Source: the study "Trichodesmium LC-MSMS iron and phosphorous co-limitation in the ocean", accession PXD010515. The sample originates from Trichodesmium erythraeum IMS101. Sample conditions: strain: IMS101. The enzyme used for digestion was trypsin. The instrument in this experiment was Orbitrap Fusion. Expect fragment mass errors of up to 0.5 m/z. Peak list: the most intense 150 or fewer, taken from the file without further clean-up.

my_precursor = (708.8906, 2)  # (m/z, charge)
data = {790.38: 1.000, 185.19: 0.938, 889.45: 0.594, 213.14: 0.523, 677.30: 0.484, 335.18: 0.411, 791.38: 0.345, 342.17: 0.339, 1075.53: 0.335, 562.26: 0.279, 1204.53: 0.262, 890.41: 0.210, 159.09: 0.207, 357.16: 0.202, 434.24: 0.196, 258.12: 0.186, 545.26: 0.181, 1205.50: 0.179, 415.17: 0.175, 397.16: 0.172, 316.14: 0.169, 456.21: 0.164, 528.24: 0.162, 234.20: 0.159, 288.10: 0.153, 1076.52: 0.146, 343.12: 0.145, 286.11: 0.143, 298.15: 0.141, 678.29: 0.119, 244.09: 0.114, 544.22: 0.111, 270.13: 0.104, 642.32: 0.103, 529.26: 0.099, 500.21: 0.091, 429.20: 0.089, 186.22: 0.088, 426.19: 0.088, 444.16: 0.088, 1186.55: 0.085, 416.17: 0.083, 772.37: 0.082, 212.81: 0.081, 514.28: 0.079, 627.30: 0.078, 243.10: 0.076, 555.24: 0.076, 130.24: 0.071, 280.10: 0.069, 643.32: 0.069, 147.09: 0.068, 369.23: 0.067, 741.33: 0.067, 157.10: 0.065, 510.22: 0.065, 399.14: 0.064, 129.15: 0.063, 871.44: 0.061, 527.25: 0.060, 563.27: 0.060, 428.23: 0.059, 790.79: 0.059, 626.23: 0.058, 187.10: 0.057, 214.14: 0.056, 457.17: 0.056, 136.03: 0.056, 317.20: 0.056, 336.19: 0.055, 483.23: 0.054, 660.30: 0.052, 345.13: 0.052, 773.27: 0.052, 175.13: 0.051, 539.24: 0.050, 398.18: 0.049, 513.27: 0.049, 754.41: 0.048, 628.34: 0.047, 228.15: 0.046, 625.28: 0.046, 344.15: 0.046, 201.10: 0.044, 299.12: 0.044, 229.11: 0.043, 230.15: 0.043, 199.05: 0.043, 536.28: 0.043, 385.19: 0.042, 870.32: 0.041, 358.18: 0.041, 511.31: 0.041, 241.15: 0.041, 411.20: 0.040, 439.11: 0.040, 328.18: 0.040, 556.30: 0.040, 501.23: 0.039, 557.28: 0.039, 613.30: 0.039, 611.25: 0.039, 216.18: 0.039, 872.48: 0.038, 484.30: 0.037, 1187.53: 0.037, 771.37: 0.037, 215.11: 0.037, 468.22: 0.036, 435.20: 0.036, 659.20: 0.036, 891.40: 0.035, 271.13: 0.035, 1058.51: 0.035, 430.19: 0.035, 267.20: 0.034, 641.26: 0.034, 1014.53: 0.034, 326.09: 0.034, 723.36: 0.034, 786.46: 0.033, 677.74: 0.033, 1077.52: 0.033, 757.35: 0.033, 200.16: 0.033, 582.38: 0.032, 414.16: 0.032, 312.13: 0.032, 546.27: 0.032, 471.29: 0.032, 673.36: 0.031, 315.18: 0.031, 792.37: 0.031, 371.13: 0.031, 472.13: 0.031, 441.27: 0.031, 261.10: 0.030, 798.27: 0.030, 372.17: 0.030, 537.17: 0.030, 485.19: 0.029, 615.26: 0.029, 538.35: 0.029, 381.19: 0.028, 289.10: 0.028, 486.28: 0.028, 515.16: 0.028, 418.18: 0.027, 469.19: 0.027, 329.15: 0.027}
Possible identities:
1. VIEWVIDQVTSK | 0.99
Modifications: none; Molecular formula: C65H105N15O20; Calculated mass: 1415.7660 Da; Explained intensity: 51%; Backbone bonds with an ion: 10 of 11; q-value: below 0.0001; Observed mass: 1415.767 Da; Order not shown by the fragments: V1-I2
Fragment assignments:
790.38 y7
185.19 a2
889.45 y8
213.14 b2
677.30 y6
335.18 y3
342.17 b3
1075.53 y9
562.26 y5
1204.53 y10
890.41 y8+i
159.09 imm(W)
434.24 y4
545.26 y5-NH3
1205.50 y10+i
528.24 b4
234.20 y2
1076.52 y9+i
544.22 y5-H2O
500.21 a4
1186.55 y10-H2O
772.37 y7-H2O
627.30 b5
147.09 y1
510.22 b4-H2O
871.44 y8-H2O
563.27 y5+i
660.30 y6-NH3
435.20 y4+i
1058.51 y9-NH3
546.27 y5-NH3+i